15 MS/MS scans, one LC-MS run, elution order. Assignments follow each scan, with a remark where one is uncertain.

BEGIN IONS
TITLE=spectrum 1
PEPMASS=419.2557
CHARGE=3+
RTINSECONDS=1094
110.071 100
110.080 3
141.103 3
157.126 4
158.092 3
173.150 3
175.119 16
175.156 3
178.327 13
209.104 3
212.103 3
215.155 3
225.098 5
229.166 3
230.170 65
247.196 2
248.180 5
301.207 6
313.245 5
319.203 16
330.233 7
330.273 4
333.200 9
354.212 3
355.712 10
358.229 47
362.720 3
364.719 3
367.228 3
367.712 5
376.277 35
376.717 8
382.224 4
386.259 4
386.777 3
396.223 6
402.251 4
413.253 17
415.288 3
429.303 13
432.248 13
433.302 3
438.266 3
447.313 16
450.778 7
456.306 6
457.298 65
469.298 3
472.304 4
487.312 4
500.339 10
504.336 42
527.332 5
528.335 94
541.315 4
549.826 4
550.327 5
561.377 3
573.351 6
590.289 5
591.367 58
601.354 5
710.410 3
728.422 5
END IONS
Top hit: (tmt)-QVAHSGAK(tmt) (prob. 99%)
Precursor mass error: +0.2 ppm; Cleavages seen: 7 of 7; Measured neutral mass: 1254.745 Da
Interpreted peaks: 110.071 = imm H, 209.104 = int(AH), 225.098 = int(HS), 230.170 = whole tag, 330.233 = a1, 333.200 = b4++, 355.712 = y5-H2O++, 358.229 = b1, 364.719 = y5++, 367.712 = b5-H2O++, 376.277 = y1, 376.717 = b5++, 396.223 = b6-H2O++, 413.253 = p-H2O+++, 429.303 = a2, 447.313 = y2, 457.298 = b2, 487.312 = y3-NH3, 500.339 = a3, 504.336 = y3, 528.335 = b3, 573.351 = y4-H2O, 591.367 = y4, 710.410 = y5-H2O, 728.422 = y5

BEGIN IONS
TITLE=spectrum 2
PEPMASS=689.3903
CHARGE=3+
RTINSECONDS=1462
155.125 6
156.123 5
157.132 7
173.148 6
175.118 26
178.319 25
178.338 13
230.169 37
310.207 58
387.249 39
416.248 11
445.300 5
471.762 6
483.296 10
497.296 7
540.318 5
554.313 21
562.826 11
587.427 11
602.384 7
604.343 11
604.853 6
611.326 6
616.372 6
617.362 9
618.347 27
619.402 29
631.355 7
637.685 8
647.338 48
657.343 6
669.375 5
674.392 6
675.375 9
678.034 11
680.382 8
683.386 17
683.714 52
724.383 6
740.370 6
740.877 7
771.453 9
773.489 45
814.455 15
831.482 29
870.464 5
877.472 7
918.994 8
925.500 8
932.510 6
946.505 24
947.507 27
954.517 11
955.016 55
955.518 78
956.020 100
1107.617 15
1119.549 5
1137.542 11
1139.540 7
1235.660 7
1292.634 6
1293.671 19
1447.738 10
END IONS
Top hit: (tmt)-K(tmt)ADGYNQPDSK(tmt)R (prob. 99%)
Precursor mass error: -1.7 ppm; Cleavages seen: 7 of 11; Measured neutral mass: 2065.149 Da
Interpreted peaks: 175.118 = y1, 230.169 = whole tag, 310.207 = y3++, 387.249 = b3++, 416.248 = y5++, 471.762 = y6-NH3++, 497.296 = b5++, 554.313 = b6++, 587.427 = b1, 602.384 = y3-NH3, 618.347 = b7++, 619.402 = y3, 647.338 = y9++, 683.386 = p-H2O+++, 683.714 = p-NH3+++, 724.383 = b9++, 740.370 = y11++, 740.877 = y11++ M+1, 773.489 = b3, 814.455 = y5-NH3, 831.482 = y5, 1107.617 = b6, 1235.660 = b7, 1293.671 = y9, 1447.738 = b9

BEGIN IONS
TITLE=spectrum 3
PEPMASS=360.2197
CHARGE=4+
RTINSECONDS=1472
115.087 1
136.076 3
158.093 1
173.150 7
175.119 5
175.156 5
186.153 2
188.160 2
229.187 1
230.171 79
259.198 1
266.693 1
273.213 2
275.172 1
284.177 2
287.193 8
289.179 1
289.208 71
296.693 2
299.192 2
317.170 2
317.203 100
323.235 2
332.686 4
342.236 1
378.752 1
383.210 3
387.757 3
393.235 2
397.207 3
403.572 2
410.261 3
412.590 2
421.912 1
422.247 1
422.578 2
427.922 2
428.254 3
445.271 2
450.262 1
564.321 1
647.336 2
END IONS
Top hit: (tmt)-YRDELK(tmt)R (prob. 90%)
Precursor mass error: -0.6 ppm; Cleavages seen: 6 of 6; Measured neutral mass: 1436.850 Da
Interpreted peaks: 136.076 = imm Y, 158.093 = y1-NH3, 175.119 = y1, 230.171 = whole tag, 266.693 = y2++, 275.172 = b2++, 323.235 = y3++, 332.686 = b3++, 378.752 = y4-H2O++, 387.757 = y4++, 393.235 = b1, 397.207 = b4++, 445.271 = y5++, 647.336 = b3-NH3

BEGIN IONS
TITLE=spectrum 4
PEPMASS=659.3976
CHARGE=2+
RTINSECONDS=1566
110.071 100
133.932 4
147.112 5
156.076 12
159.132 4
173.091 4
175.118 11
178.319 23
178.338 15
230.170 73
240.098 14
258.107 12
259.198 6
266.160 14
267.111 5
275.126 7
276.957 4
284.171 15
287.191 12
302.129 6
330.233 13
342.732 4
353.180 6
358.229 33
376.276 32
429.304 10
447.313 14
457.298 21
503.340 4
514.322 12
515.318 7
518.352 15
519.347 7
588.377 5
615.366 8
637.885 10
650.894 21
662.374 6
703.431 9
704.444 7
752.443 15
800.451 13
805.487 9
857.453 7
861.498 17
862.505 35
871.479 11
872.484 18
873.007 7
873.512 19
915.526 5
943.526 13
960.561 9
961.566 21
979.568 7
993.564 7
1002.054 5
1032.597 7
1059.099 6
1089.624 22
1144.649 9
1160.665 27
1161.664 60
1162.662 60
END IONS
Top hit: (tmt)-QAVSGQAAK(tmt) (prob. 70%); alternatively (tmt)-QVASGQAAK(tmt) (prob. 30%)
The peaks leave doubt about the order of one residue pair.
Measured neutral mass: 1316.781 Da
Interpreted peaks, assuming the first: 230.170 = whole tag, 330.233 = a1, 358.229 = b1, 376.276 = y1, 429.304 = y2-H2O, 447.313 = y2, 518.352 = y3, 615.366 = b4, 703.431 = y5, 800.451 = b6, 871.479 = b7, 960.561 = y8

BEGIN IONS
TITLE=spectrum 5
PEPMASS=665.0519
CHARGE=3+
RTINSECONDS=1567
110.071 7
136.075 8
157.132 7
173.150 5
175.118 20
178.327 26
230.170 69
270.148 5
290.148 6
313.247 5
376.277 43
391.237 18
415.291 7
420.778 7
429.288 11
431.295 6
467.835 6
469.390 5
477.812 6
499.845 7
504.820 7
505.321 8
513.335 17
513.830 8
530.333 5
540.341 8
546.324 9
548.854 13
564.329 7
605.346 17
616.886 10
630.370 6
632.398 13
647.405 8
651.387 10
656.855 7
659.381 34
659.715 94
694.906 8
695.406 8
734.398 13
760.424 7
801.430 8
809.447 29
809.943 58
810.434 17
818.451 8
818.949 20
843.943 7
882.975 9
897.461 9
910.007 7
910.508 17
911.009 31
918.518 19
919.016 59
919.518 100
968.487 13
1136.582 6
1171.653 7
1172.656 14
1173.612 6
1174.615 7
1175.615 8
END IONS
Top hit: (tmt)-RK(tmt)NPAAYENDK(tmt) (prob. 99%)
Precursor mass error: -1.1 ppm; Cleavages seen: 7 of 10; Measured neutral mass: 1992.134 Da
Interpreted peaks: 136.075 = imm Y, 230.170 = whole tag, 376.277 = y1, 420.778 = b3-NH3++, 429.288 = b3++, 477.812 = b4++, 504.820 = b5-NH3++, 505.321 = b5-NH3++ M+1, 513.335 = b5++, 540.341 = b6-NH3++, 548.854 = b6++, 605.346 = y3, 659.381 = p-NH3+++, 694.906 = b8++, 695.406 = b8++ M+1, 734.398 = y4, 809.447 = b10++, 897.461 = y5, 968.487 = y6, 1136.582 = y8

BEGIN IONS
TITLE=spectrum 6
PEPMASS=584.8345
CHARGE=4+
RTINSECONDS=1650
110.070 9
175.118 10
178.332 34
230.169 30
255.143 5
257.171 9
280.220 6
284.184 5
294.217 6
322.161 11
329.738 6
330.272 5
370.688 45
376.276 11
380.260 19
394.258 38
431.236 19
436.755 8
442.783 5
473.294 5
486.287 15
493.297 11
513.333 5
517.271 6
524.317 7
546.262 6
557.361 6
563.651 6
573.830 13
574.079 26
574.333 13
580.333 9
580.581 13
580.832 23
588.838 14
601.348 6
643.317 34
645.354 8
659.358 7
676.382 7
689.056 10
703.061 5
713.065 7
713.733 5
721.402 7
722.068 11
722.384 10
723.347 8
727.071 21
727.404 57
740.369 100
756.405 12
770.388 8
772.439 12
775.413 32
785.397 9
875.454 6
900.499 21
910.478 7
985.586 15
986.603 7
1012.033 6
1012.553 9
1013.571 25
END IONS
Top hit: (tmt)-K(tmt)AEPYETSQGK(tmt)GTPR (prob. 99%)
Precursor mass error: -0.7 ppm; Cleavages seen: 9 of 14; Measured neutral mass: 2335.309 Da
Interpreted peaks: 175.118 = y1, 230.169 = whole tag, 255.143 = y2-NH3, 294.217 = b1++, 329.738 = b2++, 394.258 = b3++, 442.783 = b4++, 517.271 = y12+++, 524.317 = b5++, 580.333 = p-H2O++++, 580.581 = p-NH3++++, 580.832 = y9++, 588.838 = b6++, 645.354 = y10++, 689.056 = b13+++, 721.402 = b14+++, 775.413 = b10++, 875.454 = y14++

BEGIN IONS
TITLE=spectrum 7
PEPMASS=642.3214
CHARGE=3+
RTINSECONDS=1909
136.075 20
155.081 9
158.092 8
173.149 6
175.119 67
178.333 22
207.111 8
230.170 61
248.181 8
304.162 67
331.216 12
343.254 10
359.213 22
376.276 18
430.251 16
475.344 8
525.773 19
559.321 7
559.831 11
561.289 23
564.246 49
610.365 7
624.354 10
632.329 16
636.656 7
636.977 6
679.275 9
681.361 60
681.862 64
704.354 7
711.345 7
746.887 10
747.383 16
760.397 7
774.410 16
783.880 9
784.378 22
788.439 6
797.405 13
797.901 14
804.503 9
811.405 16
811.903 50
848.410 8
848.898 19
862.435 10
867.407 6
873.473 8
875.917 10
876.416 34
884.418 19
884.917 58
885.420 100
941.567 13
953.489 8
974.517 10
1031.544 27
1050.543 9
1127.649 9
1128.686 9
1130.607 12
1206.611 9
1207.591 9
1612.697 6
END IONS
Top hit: (tmt)-EAMAQK(tmt)EDMEER (prob. 99%)
Precursor mass error: -0.6 ppm; Cleavages seen: 11 of 11; Measured neutral mass: 1923.942 Da
Interpreted peaks: 158.092 = y1-NH3, 175.119 = y1, 230.170 = whole tag, 304.162 = y2, 331.216 = a1, 359.213 = b1, 430.251 = b2, 559.321 = b6++, 561.289 = b3, 564.246 = y4, 632.329 = b4, 636.656 = p-NH3+++, 679.275 = y5, 681.361 = b8++, 681.862 = b8++ M+1, 746.887 = b9++, 747.383 = b9++ M+1, 760.397 = b5, 783.880 = y11++, 811.405 = b10++, 867.407 = b11-NH3++, 875.917 = b11++

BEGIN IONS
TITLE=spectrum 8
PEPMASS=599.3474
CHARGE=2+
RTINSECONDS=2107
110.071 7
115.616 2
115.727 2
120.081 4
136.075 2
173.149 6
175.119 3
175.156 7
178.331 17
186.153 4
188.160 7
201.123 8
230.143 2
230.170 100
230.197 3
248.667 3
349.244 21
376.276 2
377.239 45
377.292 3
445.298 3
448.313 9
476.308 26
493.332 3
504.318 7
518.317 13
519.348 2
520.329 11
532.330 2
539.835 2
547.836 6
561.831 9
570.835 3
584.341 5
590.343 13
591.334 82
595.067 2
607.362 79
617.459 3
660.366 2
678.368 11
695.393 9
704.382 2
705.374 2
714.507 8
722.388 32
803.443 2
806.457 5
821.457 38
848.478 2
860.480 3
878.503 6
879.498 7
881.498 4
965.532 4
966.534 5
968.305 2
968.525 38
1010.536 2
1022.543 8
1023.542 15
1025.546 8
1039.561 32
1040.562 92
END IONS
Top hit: (tmt)-FVDSK(tmt)SG (prob. 99%)
Precursor mass error: -0.4 ppm; Cleavages seen: 6 of 6; Measured neutral mass: 1196.680 Da
Interpreted peaks: 120.081 = imm F, 230.170 = whole tag, 349.244 = a1, 377.239 = b1, 445.298 = int(SK(tmt)), 448.313 = a2, 476.308 = b2, 518.317 = b5++, 520.329 = y3, 532.330 = int(SK(tmt)S), 561.831 = b6++, 590.343 = p-H2O++, 591.334 = b3, 607.362 = y4, 678.368 = b4, 704.382 = y5-H2O, 722.388 = y5, 803.443 = y6-H2O, 821.457 = y6

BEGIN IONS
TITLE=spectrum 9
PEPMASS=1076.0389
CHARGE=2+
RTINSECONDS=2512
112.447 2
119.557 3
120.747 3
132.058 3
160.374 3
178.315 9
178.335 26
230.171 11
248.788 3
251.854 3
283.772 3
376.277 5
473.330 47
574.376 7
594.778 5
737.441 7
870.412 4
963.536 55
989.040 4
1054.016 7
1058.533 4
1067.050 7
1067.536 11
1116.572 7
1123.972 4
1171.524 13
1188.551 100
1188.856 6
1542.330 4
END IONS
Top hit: (tmt)-NREEEWDPEYTPK(tmt) (prob. 90%)
Precursor mass error: -2.5 ppm; Cleavages seen: 5 of 12; Measured neutral mass: 2150.063 Da
Interpreted peaks: 230.171 = whole tag, 376.277 = y1, 473.330 = y2, 574.376 = y3, 594.778 = b7++, 737.441 = y4, 870.412 = b5-NH3, 963.536 = y6, 1067.536 = p-NH3++, 1171.524 = b7-NH3, 1188.551 = b7

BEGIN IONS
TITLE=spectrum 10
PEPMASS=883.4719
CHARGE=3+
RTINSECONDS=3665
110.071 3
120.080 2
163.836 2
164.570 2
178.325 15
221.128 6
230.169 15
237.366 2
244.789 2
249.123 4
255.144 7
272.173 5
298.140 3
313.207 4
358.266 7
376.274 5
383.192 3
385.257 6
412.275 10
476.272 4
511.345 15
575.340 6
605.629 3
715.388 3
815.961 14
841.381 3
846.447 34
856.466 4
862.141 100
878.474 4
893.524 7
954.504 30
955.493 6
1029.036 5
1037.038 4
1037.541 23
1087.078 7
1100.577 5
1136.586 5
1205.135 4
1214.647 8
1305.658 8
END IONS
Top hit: (tmt)-M(ox)VVPGLDGAQIPRDPSQQELPR (prob. 90%)
Precursor mass error: -0.6 ppm; Cleavages seen: 6 of 21; Measured neutral mass: 2647.394 Da
Interpreted peaks: 230.169 = whole tag, 255.144 = y2-NH3, 272.173 = y2, 383.192 = int(PGLD), 385.257 = y3, 412.275 = b2-CH4SO, 476.272 = b2, 511.345 = b3-CH4SO, 575.340 = b3, 846.447 = y15++, 862.141 = p-CH4SO+++, 954.504 = y8, 1029.036 = y19-NH3++, 1037.541 = y19++, 1087.078 = y20++, 1305.658 = y11-NH3

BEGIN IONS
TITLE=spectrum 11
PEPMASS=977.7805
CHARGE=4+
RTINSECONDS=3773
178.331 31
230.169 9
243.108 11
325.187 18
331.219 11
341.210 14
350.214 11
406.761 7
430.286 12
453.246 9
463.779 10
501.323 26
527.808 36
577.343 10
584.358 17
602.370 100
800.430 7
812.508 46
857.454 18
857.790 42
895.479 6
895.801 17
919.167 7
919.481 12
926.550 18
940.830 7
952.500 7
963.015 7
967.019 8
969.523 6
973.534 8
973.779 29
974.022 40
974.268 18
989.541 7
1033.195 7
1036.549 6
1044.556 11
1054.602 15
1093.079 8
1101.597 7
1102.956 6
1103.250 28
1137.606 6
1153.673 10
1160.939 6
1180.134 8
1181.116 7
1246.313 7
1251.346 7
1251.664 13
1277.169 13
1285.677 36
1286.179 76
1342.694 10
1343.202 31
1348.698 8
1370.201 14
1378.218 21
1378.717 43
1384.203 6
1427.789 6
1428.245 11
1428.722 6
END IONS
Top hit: (tmt)-TVATPLNQVANPNSAIFGGARPREEVVQK(tmt)EQE (prob. 90%)
Precursor mass error: -0.7 ppm; Cleavages seen: 15 of 31; Measured neutral mass: 3907.093 Da
Interpreted peaks: 230.169 = whole tag, 325.187 = int(PLN), 331.219 = b1, 430.286 = b2, 453.246 = int(PLNQ), 501.323 = b3, 584.358 = b4-H2O, 602.370 = b4, 800.430 = y11++, 812.508 = b6, 857.454 = y21+++, 857.790 = y21+++ M+1, 895.479 = y22+++, 926.550 = b7, 940.830 = b25+++, 973.534 = p-NH3++++, 973.779 = p-NH3++++ M+1, 974.022 = p-NH3++++ M+2, 974.268 = p-NH3++++ M+3, 989.541 = y6, 1044.556 = y16++, 1054.602 = b8, 1153.673 = b9, 1180.134 = y19++, 1277.169 = y21-NH3++, 1285.677 = y21++, 1286.179 = y21++ M+1, 1342.694 = y22++, 1343.202 = y22++ M+1, 1378.218 = y23++, 1378.717 = y23++ M+1

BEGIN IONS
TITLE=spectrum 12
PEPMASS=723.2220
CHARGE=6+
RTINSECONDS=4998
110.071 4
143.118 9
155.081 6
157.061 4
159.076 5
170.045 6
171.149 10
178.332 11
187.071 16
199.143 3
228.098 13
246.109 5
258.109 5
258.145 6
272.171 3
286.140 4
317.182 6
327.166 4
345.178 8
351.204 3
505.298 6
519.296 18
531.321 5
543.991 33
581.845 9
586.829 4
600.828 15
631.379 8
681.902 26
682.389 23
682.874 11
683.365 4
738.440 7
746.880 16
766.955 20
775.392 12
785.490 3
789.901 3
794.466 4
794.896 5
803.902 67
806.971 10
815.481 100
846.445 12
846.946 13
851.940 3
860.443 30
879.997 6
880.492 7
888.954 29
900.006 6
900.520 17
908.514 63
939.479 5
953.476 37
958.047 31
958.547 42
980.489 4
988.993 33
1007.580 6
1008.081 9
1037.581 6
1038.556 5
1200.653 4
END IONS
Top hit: (tmt)-ILTVEDHYYEGGIGEAVSSAVVGEPGITVTHLAVNRVPR (prob. 99%)
Precursor mass error: -0.6 ppm; Cleavages seen: 23 of 38; Measured neutral mass: 4333.288 Da
Interpreted peaks: 110.071 = imm H, 155.081 = int(PG), 159.076 = int(SA), 171.149 = int(VV-CO), 187.071 = int(EG), 199.143 = int(VV), 228.098 = int(SSA-H2O), 246.109 = int(SSA), 258.109 = int(GEA), 258.145 = int(AVS), 272.171 = y2, 286.140 = int(VGE), 345.178 = int(AVSS), 519.296 = b7++, 531.321 = y9++, 543.991 = y15+++, 581.845 = y10++, 600.828 = b8++, 631.379 = y11++, 681.902 = y12++, 738.440 = y13++, 746.880 = b10++, 766.955 = y14++, 775.392 = b11++, 785.490 = b5, 794.466 = y7-NH3, 794.896 = b12-H2O++, 803.902 = b12++, 806.971 = y15-NH3++, 815.481 = y15++, 860.443 = b13++, 879.997 = y16++, 880.492 = y16++ M+1, 888.954 = b14++, 900.006 = y17-NH3++, 900.520 = b6, 908.514 = y17++, 953.476 = b15++, 958.047 = y18++, 958.547 = y18++ M+1, 988.993 = b16++, 1007.580 = y19++, 1008.081 = y19++ M+1, 1037.581 = b7, 1200.653 = b8

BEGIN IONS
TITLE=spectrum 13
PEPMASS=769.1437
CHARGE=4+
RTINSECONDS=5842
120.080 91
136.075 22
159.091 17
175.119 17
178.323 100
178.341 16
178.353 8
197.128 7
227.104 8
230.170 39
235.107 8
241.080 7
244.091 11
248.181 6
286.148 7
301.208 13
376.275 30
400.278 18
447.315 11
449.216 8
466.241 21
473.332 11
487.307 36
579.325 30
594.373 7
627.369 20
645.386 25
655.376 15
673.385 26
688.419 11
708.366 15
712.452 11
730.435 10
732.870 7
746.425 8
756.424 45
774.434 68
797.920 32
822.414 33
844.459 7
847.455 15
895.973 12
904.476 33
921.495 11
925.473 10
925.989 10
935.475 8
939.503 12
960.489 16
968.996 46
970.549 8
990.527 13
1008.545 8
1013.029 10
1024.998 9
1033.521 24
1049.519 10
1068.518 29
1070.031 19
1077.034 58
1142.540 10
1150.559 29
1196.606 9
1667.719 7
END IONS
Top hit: (tmt)-AVSWTFSEENVIREFNLNELYQR (prob. 99%)
Precursor mass error: -1.7 ppm; Cleavages seen: 19 of 22; Measured neutral mass: 3072.546 Da
Interpreted peaks: 120.080 = imm F, 136.075 = imm Y, 159.091 = imm W, 175.119 = y1, 230.170 = whole tag, 235.107 = int(FS), 244.091 = int(EN), 286.148 = y2-NH3, 301.208 = b1, 400.278 = b2, 449.216 = y3-NH3, 466.241 = y3, 487.307 = b3, 579.325 = y4, 655.376 = b4-H2O, 673.385 = b4, 708.366 = y5, 732.870 = y11-NH3++, 756.424 = b5-H2O, 774.434 = b5, 797.920 = y12++, 822.414 = y6, 847.455 = y13++, 895.973 = y14-NH3++, 904.476 = y14++, 921.495 = b6, 960.489 = y15-NH3++, 968.996 = y15++, 990.527 = b7-H2O, 1008.545 = b7, 1013.029 = b15++, 1024.998 = y16-NH3++, 1033.521 = y16++, 1068.518 = y17-NH3++, 1070.031 = b16++, 1077.034 = y17++, 1150.559 = y18++, 1196.606 = y9

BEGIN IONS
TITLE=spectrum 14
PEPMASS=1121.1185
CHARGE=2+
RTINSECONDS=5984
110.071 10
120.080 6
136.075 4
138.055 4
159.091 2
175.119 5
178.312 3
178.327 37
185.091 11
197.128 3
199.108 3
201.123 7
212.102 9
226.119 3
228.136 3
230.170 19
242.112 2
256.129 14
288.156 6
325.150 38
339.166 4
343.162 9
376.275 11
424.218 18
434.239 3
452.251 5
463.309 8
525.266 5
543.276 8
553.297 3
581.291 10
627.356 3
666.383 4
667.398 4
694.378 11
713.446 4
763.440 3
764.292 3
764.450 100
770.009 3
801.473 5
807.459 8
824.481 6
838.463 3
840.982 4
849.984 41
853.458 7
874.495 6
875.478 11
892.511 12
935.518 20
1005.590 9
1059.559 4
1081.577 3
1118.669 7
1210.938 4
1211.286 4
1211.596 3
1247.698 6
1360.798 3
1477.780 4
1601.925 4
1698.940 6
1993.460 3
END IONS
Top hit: (ac)-AAASVTPPGSLELLQPGFSK(tmt) (prob. 99%)
Precursor mass error: -1.4 ppm; Cleavages seen: 14 of 19; Measured neutral mass: 2240.222 Da
Interpreted peaks: 120.080 = imm F, 185.091 = b2, 199.108 = int(TP), 201.123 = int(VT), 226.119 = int(QP), 228.136 = a3, 230.170 = whole tag, 242.112 = int(PGS), 256.129 = b3, 288.156 = int(SVT), 325.150 = b4-H2O, 339.166 = int(PPGS), 343.162 = b4, 376.275 = y1, 424.218 = b5-H2O, 452.251 = int(PPGSL), 463.309 = y2, 525.266 = b6-H2O, 543.276 = b6, 581.291 = int(PPGSLE), 667.398 = y4, 764.450 = y5, 801.473 = y13++, 840.982 = y14-H2O++, 849.984 = y14++, 874.495 = y6-H2O, 875.478 = y6-NH3, 892.511 = y6, 1005.590 = y7, 1118.669 = y8, 1247.698 = y9, 1360.798 = y10, 1477.780 = b15, 1601.925 = y13, 1698.940 = y14

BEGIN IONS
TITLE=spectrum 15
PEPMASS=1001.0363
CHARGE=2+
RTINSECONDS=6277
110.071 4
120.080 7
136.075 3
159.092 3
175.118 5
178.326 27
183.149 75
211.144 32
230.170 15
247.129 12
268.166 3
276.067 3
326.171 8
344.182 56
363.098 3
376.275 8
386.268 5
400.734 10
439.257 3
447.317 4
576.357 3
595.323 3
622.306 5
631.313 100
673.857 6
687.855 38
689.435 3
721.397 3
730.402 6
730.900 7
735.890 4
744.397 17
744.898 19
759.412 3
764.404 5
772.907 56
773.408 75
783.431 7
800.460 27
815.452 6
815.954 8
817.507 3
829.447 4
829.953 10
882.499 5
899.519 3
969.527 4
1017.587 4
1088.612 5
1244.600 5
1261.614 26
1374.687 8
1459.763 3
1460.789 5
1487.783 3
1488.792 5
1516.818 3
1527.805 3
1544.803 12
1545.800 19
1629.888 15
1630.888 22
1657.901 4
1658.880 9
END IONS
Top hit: (tmt)-RLWDVSC(cam)DLLGLPID (prob. 99%)
Precursor mass error: -1.2 ppm; Cleavages seen: 9 of 14; Measured neutral mass: 2000.058 Da
Interpreted peaks: 159.092 = imm W, 183.149 = int(LP-CO), 211.144 = int(LP), 230.170 = whole tag, 247.129 = y2, 268.166 = int(GLP), 276.067 = int(C(cam)D), 326.171 = y3-H2O, 344.182 = y3, 363.098 = int(SC(cam)D), 386.268 = b1, 439.257 = y4-H2O, 622.306 = b8-H2O++, 631.313 = b8++, 687.855 = b9++, 735.890 = b10-NH3++, 744.397 = b10++, 744.898 = b10++ M+1, 772.907 = b11++, 773.408 = b11++ M+1, 783.431 = b4-NH3, 800.460 = b4, 829.447 = b12++, 882.499 = b5-NH3, 899.519 = b5, 969.527 = b6-NH3, 1244.600 = b8-NH3, 1261.614 = b8, 1374.687 = b9, 1487.783 = b10, 1488.792 = b10 M+1, 1516.818 = a11, 1544.803 = b11, 1545.800 = b11 M+1, 1629.888 = a12, 1630.888 = a12 M+1, 1657.901 = b12

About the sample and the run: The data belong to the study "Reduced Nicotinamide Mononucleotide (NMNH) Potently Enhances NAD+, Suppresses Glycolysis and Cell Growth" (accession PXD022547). Derived from Homo sapiens. The sample: material: cultured cells. The proteins underwent trypsin digestion. Recorded with HCD fragmentation (instrument: Orbitrap Fusion Lumos).